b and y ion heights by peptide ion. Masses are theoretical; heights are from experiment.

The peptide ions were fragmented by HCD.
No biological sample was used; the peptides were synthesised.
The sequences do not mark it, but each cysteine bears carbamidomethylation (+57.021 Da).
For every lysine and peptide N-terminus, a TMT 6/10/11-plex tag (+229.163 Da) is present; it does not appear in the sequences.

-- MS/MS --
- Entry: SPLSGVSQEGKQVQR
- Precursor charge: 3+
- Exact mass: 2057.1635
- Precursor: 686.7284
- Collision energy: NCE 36
175.119 (29.5) <y1>
303.178 (4.9) <y2>
317.202 (57.4) <b1>
472.796 (31.2) <y6 2+>
527.339 (9.8) <b3>
530.305 (4.9) <y4>
537.317 (4.9) <y7 2+>
601.346 (4.9) <y8 2+>
614.371 (8.2) <b4>
644.862 (11.5) <y9 2+>
671.393 (31.2) <b5>
694.396 (3.3) <y10 2+>
722.907 (8.2) <y11 2+>
764.940 (8.2) <b11 2+>
766.423 (22.9) <y12 2+>
770.461 (21.3) <b6>
822.965 (8.2) <y13 2+>
828.970 (14.8) <b12 2+>
857.493 (8.2) <b7>
871.492 (100.0) <y14 2+>
878.504 (11.5) <b13 2+>
942.533 (32.8) <b14 2+>
944.584 (11.5) <y6>
985.552 (4.9) <b8>
1073.626 (6.6) <y7>
1114.594 (9.8) <b9>
1201.685 (4.9) <y8>
1288.717 (14.8) <y9>
1444.807 (4.9) <y11>
1531.839 (8.2) <y12>

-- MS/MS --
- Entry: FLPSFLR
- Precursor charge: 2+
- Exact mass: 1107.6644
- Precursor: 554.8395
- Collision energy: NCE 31
175.119 (100.0) <y1>
288.203 (4.0) <y2>
377.239 (58.0) <b1>
435.271 (2.0) <y3>
490.323 (80.0) <b2>
619.356 (61.0) <y5>
674.407 (48.0) <b4>
732.440 (41.0) <y6>
821.476 (96.0) <b5>
934.560 (50.0) <b6>

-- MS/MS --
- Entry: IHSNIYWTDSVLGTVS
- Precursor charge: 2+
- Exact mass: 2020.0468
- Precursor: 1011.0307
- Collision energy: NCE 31
205.118 (5.6) <y2>
343.254 (9.3) <b1>
476.271 (5.6) <y5>
480.313 (7.4) <b2>
567.345 (3.7) <b3>
622.835 (22.2) <b8 2+>
680.348 (88.9) <b9 2+>
681.388 (11.1) <b4>
723.864 (100.0) <b10 2+>
773.399 (27.8) <b11 2+>
794.472 (37.0) <b5>
829.941 (20.4) <b12 2+>
858.451 (13.0) <b13 2+>
957.536 (46.3) <b6>
1143.615 (20.4) <b7>
1244.662 (3.7) <b8>
1359.689 (7.4) <b9>
1446.721 (3.7) <b10>
1545.790 (3.7) <b11>

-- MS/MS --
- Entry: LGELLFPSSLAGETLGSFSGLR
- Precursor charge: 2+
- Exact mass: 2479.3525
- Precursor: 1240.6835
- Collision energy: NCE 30
175.119 (6.0) <y1>
343.254 (14.0) <b1>
345.224 (1.0) <y3>
400.276 (4.0) <b2>
432.257 (2.0) <y4>
529.318 (25.0) <b3>
579.325 (2.0) <y5>
642.402 (33.0) <b4>
666.357 (2.0) <y6>
723.378 (6.0) <y7>
755.486 (71.0) <b5>
789.910 (2.0) <y16 2+>
836.462 (2.0) <y8>
902.555 (96.0) <b6>
937.510 (9.0) <y9>
999.608 (2.0) <b7>
1066.553 (2.0) <y10>
1086.640 (4.0) <b8>
1123.574 (9.0) <y11>
1173.672 (5.0) <b9>
1194.611 (10.0) <y12>
1286.756 (6.0) <b10>
1307.695 (6.0) <y13>
1357.793 (8.0) <b11>
1394.727 (5.0) <y14>
1481.759 (4.0) <y15>
1543.857 (8.0) <b13>
1578.812 (100.0) <y16>
1725.881 (29.0) <y17>
1757.989 (2.0) <b15>
1838.965 (14.0) <y18>
1952.049 (7.0) <y19>

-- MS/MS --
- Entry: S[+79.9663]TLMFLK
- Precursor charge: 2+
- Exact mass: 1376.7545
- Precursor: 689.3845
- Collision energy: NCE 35
376.276 (100.0) <y1>
397.169 (53.0) <b1>
489.360 (53.0) <y2>
498.216 (5.0) <b2>
611.300 (18.0) <b3>
636.428 (73.0) <y3>
742.341 (18.0) <b4>
767.469 (46.0) <y4>
880.553 (22.0) <y5>
889.409 (11.0) <b5>
981.600 (28.0) <y6>
1002.493 (7.0) <b6>

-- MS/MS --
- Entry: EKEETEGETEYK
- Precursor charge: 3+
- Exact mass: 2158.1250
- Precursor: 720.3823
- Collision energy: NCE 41
358.739 (12.0) <b2 2+>
359.213 (29.0) <b1>
376.276 (80.0) <y1>
385.218 (7.0) <y4 2+>
423.260 (31.0) <b3 2+>
487.782 (56.0) <b4 2+>
538.305 (24.0) <b5 2+>
539.339 (100.0) <y2>
602.827 (51.0) <b6 2+>
631.337 (40.0) <b7 2+>
668.382 (39.0) <y3>
695.859 (56.0) <b8 2+>
716.471 (7.0) <b2>
746.383 (27.0) <b9 2+>
769.429 (50.0) <y4>
810.904 (27.0) <b10 2+>
845.513 (13.0) <b3>
898.472 (12.0) <y5>
900.967 (11.0) <y11 2+>
955.493 (44.0) <y6>
974.556 (15.0) <b4>
1075.604 (6.0) <b5>
1084.536 (16.0) <y7>
1185.584 (17.0) <y8>
1204.646 (14.0) <b6>
1261.668 (8.0) <b7>
1314.626 (8.0) <y9>
1390.710 (12.0) <b8>
1443.669 (7.0) <y10>
1491.758 (3.0) <b9>
1620.801 (4.0) <b10>

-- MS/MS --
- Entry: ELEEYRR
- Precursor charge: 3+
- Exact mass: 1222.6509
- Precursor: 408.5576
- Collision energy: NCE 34
175.119 (50.0) <y1>
247.645 (100.0) <y3 2+>
312.167 (24.0) <y4 2+>
331.220 (10.0) <y2>
359.213 (51.0) <b1>
433.230 (17.0) <y6 2+>
472.297 (38.0) <b2>
525.277 (4.0) <b6 2+>
601.339 (35.0) <b3>
730.382 (22.0) <b4>

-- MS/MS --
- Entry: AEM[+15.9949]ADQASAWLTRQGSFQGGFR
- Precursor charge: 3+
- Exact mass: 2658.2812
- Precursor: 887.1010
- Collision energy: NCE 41
175.119 (44.0) <y1>
301.207 (37.0) <b1>
322.187 (4.0) <y2>
379.209 (7.0) <y3>
430.250 (42.0) <b2>
436.230 (17.0) <y4>
564.289 (12.0) <y5>
570.289 (7.0) <y10 2+>
577.285 (10.0) <b3>
620.813 (6.0) <y11 2+>
648.322 (11.0) <b4>
677.355 (7.0) <y12 2+>
711.357 (11.0) <y6>
763.349 (14.0) <b5>
770.394 (5.0) <y13 2+>
798.389 (13.0) <y7>
805.913 (11.0) <y14 2+>
849.429 (10.0) <y15 2+>
855.411 (43.0) <y8>
884.948 (12.0) <y16 2+>
891.408 (6.0) <b6>
931.457 (5.0) <b15 2+>
948.977 (100.0) <y17 2+>
962.445 (4.0) <b7>
983.469 (43.0) <y9>
1006.490 (10.0) <y18 2+>
1042.009 (21.0) <y19 2+>
1049.477 (4.0) <b8>
1120.514 (6.0) <b9>
1139.570 (4.0) <y10>
1169.558 (3.0) <b20 2+>

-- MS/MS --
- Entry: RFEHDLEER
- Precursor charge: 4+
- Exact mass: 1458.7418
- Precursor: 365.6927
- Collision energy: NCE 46
175.119 (100.0) <y1>
193.639 (73.0) <b1 2+>
267.173 (11.0) <b2 2+>
304.162 (58.0) <y2>
331.695 (56.0) <b3 2+>
386.271 (11.0) <b1>
400.224 (10.0) <b4 2+>
433.204 (27.0) <y3>
457.738 (3.0) <b5 2+>
533.340 (6.0) <b2>
546.288 (6.0) <y4>
662.382 (13.0) <b3>

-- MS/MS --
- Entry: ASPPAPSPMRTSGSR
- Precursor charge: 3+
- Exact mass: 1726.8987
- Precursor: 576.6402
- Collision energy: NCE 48
175.119 (24.0) <y1>
262.151 (2.0) <y2>
301.207 (25.0) <b1>
319.172 (3.0) <y3>
388.239 (100.0) <b2>
406.204 (6.0) <y4>
446.227 (4.0) <y8 2+>
485.292 (5.0) <b3>
507.252 (9.0) <y5>
538.269 (8.0) <y10 2+>
573.788 (2.0) <y11 2+>
582.345 (1.0) <b4>
622.314 (9.0) <y12 2+>
653.382 (19.0) <b5>
670.841 (9.0) <y13 2+>
705.374 (1.0) <b12 2+>
714.357 (3.0) <y14 2+>
837.467 (2.0) <b7>